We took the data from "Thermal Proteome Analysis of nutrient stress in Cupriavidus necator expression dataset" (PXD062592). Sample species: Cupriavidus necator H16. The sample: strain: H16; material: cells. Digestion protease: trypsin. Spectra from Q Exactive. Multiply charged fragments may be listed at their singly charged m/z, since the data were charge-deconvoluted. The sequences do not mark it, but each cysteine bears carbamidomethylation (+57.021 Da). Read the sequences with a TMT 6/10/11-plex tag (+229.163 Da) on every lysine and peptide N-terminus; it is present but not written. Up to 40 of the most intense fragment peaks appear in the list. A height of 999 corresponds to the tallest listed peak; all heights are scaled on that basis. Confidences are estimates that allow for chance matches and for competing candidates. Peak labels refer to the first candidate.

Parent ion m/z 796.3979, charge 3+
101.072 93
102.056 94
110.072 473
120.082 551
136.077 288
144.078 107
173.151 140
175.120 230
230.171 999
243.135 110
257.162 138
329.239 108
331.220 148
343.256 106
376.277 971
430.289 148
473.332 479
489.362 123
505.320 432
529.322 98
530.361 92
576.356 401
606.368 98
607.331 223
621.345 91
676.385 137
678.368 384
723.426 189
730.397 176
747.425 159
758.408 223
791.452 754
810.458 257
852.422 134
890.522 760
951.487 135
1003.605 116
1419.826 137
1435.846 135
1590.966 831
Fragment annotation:
376.277: y1 +K
343.256: b1 +I
621.345: b3 +YD
758.408: b4 +H
102.056: imm. E
110.072: imm. H
136.077: imm. Y
230.171: tag ion
First choice: IYDHMMLDGLEDAYDK, probability 0.20 or EWMAPSPDTSPEVYHVRR isolated at M+1, probability 0.05
Precursor neutral mass: 2386.172 Da